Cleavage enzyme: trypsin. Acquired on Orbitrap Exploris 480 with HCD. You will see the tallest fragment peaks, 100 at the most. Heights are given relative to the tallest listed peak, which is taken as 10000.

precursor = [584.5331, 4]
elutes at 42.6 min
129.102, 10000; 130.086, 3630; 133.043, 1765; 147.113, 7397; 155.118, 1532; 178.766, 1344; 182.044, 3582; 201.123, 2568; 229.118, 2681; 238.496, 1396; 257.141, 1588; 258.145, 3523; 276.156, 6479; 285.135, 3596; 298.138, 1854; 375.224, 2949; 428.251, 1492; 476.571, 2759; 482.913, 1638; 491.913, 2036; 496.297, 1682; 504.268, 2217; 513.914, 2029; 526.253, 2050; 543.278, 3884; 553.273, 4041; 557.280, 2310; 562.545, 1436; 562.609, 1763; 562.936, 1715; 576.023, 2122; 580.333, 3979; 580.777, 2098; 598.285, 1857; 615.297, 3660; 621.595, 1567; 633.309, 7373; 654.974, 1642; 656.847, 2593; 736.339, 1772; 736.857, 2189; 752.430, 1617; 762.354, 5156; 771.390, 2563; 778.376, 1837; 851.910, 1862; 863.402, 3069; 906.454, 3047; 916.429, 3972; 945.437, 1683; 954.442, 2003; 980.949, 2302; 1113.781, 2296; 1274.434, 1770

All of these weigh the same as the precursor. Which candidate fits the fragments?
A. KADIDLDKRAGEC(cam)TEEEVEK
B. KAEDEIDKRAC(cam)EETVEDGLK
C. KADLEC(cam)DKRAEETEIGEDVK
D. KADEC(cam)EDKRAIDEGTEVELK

A, namely KADIDLDKRAGEC(cam)TEEEVEK. Matched b and y ions stand at 18 for A, 3 for B, 4 for C and 2 for D.

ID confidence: firm, 99%
Fragment annotation:
- 129.102: y1-H2O
- 147.113: y1
- 633.309: y5
- 276.156: y2
- 762.354: y6
- 916.429: b16++
- 543.278: b5
- 615.297: y5-H2O
- 130.086: y1-NH3
- 258.145: y2-H2O
- 863.402: y7
- 375.224: y3
- 229.118: internal DI
- 656.847: b12++
- 201.123: internal DI-CO
- 771.390: b7
- 980.949: b17++
- 504.268: y4
- 736.857: b13++
- 526.253: b5-NH3
- 954.442: y16++
- 851.910: b15++
- 598.285: y15+++
- 298.138: b3-NH3
- 778.376: b14-H2O++
- 736.339: y19+++
- 133.043: imm. C(cam)
- 945.437: y16-H2O++
- 428.251: b4